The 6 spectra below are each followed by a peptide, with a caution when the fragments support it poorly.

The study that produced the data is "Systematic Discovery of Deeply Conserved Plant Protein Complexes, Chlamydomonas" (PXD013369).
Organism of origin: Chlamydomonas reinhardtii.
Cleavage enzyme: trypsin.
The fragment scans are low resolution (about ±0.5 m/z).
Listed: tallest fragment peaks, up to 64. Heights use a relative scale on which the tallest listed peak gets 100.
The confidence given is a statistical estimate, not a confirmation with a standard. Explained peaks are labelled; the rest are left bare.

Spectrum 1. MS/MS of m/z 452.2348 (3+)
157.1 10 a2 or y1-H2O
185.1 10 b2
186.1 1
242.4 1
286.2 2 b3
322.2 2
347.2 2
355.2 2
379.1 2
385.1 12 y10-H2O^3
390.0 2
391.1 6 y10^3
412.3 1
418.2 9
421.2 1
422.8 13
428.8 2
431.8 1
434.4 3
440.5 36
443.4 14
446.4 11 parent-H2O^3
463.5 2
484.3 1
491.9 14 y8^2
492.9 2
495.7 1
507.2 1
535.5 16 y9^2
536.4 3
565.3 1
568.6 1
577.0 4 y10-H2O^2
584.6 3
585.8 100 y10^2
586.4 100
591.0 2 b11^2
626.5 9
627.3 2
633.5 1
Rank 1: AITSGFFFHTAR
Match confidence: secure
Elemental formula: C64H91N17O16
Cleavages seen: 4 of 11

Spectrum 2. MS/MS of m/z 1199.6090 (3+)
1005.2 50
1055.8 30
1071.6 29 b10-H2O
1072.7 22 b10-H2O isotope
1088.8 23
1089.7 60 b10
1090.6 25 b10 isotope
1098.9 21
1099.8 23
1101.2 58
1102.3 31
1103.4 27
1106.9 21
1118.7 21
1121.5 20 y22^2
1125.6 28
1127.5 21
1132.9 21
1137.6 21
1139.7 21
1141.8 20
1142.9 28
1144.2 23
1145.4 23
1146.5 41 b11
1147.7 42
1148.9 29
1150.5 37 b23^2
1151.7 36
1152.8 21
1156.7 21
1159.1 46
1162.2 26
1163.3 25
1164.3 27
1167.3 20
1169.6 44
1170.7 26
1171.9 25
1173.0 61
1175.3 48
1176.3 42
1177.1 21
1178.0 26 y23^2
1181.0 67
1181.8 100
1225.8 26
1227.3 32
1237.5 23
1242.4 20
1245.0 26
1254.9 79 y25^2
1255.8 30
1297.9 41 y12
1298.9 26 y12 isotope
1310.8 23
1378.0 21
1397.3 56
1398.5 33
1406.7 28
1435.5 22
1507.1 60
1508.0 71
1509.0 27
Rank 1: QEATDWATSVGPLQTAAASVSDLVPAWAVDDLLAK
Match confidence: uncertain

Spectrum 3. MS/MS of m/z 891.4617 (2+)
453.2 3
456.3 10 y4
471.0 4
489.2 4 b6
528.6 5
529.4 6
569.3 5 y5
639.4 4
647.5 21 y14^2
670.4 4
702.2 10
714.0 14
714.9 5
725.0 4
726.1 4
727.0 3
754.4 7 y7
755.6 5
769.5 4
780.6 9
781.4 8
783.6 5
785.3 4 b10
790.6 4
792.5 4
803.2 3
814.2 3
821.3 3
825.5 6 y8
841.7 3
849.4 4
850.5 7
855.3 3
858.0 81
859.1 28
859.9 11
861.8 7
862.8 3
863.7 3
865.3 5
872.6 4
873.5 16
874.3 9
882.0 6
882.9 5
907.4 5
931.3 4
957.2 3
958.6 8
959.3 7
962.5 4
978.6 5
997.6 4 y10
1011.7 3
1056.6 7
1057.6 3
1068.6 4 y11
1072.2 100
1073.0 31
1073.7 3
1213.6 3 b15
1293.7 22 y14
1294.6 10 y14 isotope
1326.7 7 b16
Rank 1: DSTGGAPGAATAAGQLPLAR
Match confidence: probable
Elemental formula: C74H124N24O27
Cleavages seen: 7 of 19

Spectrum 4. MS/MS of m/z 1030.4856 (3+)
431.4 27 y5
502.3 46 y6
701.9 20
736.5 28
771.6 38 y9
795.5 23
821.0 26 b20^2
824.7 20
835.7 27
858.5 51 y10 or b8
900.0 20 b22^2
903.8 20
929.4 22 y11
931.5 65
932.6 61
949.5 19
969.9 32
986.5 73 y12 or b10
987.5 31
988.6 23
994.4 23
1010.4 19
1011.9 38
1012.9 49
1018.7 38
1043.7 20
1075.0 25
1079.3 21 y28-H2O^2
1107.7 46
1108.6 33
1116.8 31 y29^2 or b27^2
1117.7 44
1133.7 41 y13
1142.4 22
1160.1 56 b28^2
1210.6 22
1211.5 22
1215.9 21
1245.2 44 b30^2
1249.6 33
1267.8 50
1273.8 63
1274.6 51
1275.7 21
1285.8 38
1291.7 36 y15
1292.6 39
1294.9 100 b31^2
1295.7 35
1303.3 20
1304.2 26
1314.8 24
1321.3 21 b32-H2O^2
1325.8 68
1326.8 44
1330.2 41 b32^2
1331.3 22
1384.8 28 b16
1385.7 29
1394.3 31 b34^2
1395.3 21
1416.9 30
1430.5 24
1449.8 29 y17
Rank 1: SHVM[+15.9949]ENSGGAGGAAAAGAGAGTGTFGASGLVAGAAGR
Match confidence: probable
Elemental formula: C125H201N43O47S
Cleavages seen: 10 of 36

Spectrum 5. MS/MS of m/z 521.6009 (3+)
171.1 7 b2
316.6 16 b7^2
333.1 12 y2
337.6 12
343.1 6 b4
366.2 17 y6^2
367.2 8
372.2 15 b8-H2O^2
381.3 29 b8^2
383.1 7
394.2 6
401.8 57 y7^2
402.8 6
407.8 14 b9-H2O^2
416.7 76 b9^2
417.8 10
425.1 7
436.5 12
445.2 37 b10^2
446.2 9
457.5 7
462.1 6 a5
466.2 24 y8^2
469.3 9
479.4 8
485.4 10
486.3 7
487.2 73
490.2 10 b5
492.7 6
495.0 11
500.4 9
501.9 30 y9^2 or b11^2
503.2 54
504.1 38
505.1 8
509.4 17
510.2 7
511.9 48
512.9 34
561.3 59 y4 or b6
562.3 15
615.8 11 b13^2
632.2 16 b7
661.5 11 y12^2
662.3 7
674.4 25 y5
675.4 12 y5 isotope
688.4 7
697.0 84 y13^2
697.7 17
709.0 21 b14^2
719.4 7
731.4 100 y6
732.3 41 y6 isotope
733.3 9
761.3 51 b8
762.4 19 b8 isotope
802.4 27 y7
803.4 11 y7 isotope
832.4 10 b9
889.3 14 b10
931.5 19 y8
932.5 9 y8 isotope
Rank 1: GIATM[+15.9949]AAEAGIDLWK
Match confidence: secure
Elemental formula: C69H111N17O22S
Cleavages seen: 10 of 14

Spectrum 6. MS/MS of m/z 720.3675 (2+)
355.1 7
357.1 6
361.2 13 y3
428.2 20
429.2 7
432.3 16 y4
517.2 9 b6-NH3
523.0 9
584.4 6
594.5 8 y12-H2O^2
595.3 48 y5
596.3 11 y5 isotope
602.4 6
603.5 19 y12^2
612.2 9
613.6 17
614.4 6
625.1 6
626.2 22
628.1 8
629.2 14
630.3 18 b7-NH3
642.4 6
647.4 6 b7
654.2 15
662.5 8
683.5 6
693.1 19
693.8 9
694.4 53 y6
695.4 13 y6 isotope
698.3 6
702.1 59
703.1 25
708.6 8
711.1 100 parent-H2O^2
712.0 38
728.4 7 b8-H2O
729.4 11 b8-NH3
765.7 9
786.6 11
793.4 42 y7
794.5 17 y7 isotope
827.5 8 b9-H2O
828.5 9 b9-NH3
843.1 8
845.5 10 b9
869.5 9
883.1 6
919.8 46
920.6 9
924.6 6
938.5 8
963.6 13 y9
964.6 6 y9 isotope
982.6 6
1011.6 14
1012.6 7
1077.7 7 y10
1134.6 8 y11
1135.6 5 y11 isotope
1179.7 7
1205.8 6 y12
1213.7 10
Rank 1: SFAGNGLVVYAGER
Match confidence: secure
Elemental formula: C64H98N18O20
Cleavages seen: 9 of 13